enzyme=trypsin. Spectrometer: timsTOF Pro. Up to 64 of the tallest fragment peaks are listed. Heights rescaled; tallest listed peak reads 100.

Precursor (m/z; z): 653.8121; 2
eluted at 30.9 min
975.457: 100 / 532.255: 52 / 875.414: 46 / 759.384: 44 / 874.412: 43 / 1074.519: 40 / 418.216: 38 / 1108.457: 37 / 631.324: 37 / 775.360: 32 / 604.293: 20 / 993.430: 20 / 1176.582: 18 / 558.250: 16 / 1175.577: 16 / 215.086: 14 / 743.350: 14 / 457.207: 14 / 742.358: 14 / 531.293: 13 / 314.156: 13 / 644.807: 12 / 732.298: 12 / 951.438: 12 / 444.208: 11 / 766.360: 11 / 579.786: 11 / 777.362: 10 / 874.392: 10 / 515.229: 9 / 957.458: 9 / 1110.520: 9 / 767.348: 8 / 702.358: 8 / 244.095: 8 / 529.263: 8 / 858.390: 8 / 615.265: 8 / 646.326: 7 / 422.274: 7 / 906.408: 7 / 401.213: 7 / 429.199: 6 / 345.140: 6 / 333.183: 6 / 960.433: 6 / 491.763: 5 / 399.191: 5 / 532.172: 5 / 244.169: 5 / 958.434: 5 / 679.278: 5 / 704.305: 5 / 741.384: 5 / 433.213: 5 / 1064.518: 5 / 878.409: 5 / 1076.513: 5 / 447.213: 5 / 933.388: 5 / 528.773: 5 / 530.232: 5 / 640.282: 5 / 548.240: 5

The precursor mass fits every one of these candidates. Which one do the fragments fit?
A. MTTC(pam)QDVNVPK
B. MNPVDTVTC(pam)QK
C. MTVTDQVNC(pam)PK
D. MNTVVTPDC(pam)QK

C. Matching b and y ions: 3 for A, 3 for B, 12 for C and 3 for D.

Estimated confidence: 0.99
Fragment assignments:
b2-H2O: 215.086
internal-DQ: 244.095
y2: 244.169
b3-H2O: 314.156
internal-TDQ: 345.140
y3: 418.216
y7-NH3++: 429.199
b4: 433.213
internal-VTDQ: 444.208
internal-DQVN: 457.207
y4-NH3: 515.229
b5-H2O: 530.232
y4: 532.255
b5: 548.240
y5: 631.324
precursor-H2O++: 644.807
y6-NH3: 742.358
y6: 759.384
b7: 775.360
y7: 874.412
y7 M+1: 875.414
y8-H2O: 957.458
y8-NH3: 958.434
y8: 975.457
y9: 1074.519
y10: 1175.577
y10 M+1: 1176.582